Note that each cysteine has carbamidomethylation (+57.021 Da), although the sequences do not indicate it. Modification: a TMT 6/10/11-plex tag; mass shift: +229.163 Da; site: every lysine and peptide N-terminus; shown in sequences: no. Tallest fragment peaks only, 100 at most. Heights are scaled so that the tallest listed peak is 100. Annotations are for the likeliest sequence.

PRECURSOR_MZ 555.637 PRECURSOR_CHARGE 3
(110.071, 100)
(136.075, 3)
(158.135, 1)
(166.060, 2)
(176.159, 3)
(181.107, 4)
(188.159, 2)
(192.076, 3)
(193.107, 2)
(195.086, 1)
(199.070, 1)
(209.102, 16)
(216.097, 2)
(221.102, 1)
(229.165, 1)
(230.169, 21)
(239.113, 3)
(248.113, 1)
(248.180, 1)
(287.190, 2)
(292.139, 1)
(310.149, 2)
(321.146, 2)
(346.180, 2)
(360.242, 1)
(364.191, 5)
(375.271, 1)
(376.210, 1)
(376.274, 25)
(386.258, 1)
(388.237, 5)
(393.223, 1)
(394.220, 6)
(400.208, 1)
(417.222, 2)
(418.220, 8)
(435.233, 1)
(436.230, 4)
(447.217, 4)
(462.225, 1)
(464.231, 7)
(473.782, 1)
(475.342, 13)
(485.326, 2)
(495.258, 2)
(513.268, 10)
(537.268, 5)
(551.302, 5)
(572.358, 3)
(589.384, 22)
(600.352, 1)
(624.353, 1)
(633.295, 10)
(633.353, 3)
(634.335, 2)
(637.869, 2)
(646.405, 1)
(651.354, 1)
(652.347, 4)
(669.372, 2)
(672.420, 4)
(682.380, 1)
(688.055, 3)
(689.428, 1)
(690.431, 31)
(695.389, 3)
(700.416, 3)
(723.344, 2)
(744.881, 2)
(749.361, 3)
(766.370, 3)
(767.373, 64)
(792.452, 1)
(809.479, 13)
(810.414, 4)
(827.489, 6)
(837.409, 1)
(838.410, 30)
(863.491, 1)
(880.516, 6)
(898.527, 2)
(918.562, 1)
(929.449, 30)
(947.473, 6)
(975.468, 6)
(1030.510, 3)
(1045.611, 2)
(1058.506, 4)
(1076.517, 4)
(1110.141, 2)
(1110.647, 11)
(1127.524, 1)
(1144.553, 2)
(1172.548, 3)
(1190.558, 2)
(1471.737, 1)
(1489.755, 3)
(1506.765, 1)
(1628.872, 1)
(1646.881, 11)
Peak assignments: immonium H at 110.07 | immonium Y at 136.08 | AH-CO internal at 181.11 | AH internal at 209.10 | TN internal at 216.10 | HT-H2O internal at 221.10 | tag ion at 230.17 | HT internal at 239.11 | b1 at 287.19 | AHT-H2O internal at 292.14 | AHT internal at 310.15 | a2 at 360.24 | y1 at 376.27 | b2 at 388.24 | y2 at 475.34 | b3 at 551.30 | y3-NH3 at 572.36 | y3 at 589.38 | a4 at 624.35 | b4-H2O at 634.34 | b4 at 652.35 | y4-H2O at 672.42 | y4 at 690.43 | b5-H2O at 749.36 | b5 at 767.37 | y5-H2O at 809.48 | a6 at 810.41 | y5 at 827.49 | b6 at 838.41 | y6-H2O at 880.52 | y6 at 898.53 | a7 at 947.47 | b7 at 975.47 | b8-H2O at 1058.51 | b8 at 1076.52 | b9-H2O at 1172.55 | b9 at 1190.56
Match: GTYTDAHTNVK (prob. 99%)
Elemental formula: C67[13C]8H119N17[15N]2O23
Matched intensity: 68%
Backbone bonds with an ion: 10 of 10
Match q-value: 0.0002
From protein: Radial spoke head 1 homolog (NEMVEDRAFT_v1g209191, A7SAB7)
Protein positions: 123-133
Species: Nematostella vectensis
Residues whose order the peaks leave open: none

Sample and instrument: The sample is from Nematostella vectensis. Recorded for this sample: material: decellularized mesoglea (extracellular matrix). Proteolysis: trypsin. Recorded on Q Exactive.